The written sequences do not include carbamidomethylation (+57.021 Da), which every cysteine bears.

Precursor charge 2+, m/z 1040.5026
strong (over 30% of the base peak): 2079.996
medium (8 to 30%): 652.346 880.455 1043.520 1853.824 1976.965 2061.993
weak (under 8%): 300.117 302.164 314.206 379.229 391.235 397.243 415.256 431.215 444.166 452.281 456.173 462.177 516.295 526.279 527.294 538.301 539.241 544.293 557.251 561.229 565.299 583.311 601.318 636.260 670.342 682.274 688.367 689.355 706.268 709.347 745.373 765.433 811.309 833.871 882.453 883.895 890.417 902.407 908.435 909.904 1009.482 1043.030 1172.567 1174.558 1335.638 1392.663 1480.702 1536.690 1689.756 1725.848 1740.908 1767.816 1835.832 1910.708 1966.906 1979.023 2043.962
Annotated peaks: 391.235 (y3 +LMK), 538.301 (y4 +F), 652.346 (y5 +N), 765.433 (y6 +I), 880.455 (y7 +D), 1043.520 (y8 +Y), 1172.567 (y9 +E), 1335.638 (y10 +Y), 1392.663 (y11 +G), 1536.690 (y13 +GS), 883.895 (y15++ +TE), 1853.824 (y16 +S), 1966.906 (y17 +L), 314.206 (b3 +LLS), 415.256 (b4 +T), 544.293 (b5 +E), 601.318 (b6 +G), 745.373 (b8 +SG), 908.435 (b9 +Y), 1689.756 (b15), 1835.832 (y16-H2O), 397.243 (b4-H2O), 526.279 (b5-H2O), 583.311 (b6-H2O), 670.342 (b7-H2O), 890.417 (b9-H2O), 2079.996 (precursor), 431.215 (int LSTE), 456.173 (int YEY)
Top candidate: LLSTEGSGYEYDINFLMK
Posterior probability: 99%
Modifications: none
Calculated mass: 2078.9871 Da
Backbone bonds with an ion: 15 of 17
Protein: Angiotensin-converting enzyme (Ace, P09470)
Taxon: Mus musculus
Peptide ends: one end was not made by the enzyme

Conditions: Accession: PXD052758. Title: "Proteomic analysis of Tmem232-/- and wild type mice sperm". The sample was sourced from Mus musculus. The sample: material: sperm from caudal epididymis; time: 8 weeks old; multiplexed genotypes: Tmem232 knockout and wild type. The digesting enzyme was trypsin. Tandem mass spectra were obtained on timsTOF Pro. These are deconvoluted peaks, so an ion of higher charge, the precursor included, can appear at its 1+ m/z.